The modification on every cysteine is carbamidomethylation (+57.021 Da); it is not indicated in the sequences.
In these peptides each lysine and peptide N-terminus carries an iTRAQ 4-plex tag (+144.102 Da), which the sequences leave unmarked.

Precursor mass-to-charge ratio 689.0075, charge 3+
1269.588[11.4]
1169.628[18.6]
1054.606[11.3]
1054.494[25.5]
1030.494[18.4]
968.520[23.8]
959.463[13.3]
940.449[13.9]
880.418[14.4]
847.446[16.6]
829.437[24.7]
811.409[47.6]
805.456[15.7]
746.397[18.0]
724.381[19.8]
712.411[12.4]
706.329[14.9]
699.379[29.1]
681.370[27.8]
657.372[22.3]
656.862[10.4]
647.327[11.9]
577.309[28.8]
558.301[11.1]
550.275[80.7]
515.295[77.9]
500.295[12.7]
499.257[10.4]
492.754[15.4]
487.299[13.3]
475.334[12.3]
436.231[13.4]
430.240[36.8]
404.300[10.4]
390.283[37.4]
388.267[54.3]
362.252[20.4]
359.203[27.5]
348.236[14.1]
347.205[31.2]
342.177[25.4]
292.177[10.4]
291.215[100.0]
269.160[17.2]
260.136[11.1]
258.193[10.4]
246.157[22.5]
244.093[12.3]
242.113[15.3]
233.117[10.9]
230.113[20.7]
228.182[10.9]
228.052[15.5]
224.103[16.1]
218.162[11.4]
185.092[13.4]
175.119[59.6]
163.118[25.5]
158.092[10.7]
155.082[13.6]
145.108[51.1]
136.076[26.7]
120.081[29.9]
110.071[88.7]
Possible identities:
- TTPAPSPGSANESFFAPSR, 0.99
Modifications: only the fixed ones; Theoretical neutral mass: 2064.0034 Da; Explained intensity: 41%; Bonds covered: 13 of 18; Taxon: Mus musculus; Order not shown by the fragments: P3-A4, P5-S6, G8-A10, P17-S18
Identified fragments: 175.12 -> y1+, 359.20 -> y3+, 430.24 -> y4+, 577.31 -> y5+, 724.38 -> y6+, 811.41 -> y7+, 940.45 -> y8+, 1054.49 -> y9+, 1269.59 -> y12+, 246.16 -> b1+, 347.21 -> b2+, 515.30 -> b4+, 699.38 -> b6+, 158.09 -> y1-NH3+, 342.18 -> y3-NH3+, 681.37 -> b6-H2O+, 218.16 -> a1+, 487.30 -> a4+, 224.10 -> int. SPG-H2O, 242.11 -> int. SPG, 120.08 -> imm F, 145.11 -> whole tag

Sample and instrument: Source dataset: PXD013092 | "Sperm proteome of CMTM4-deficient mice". Derived from Mus musculus. Sample conditions: material: sperm; itraq mix: Cmtm4 knockout and wild type. Enzyme: trypsin. MS used: Q Exactive.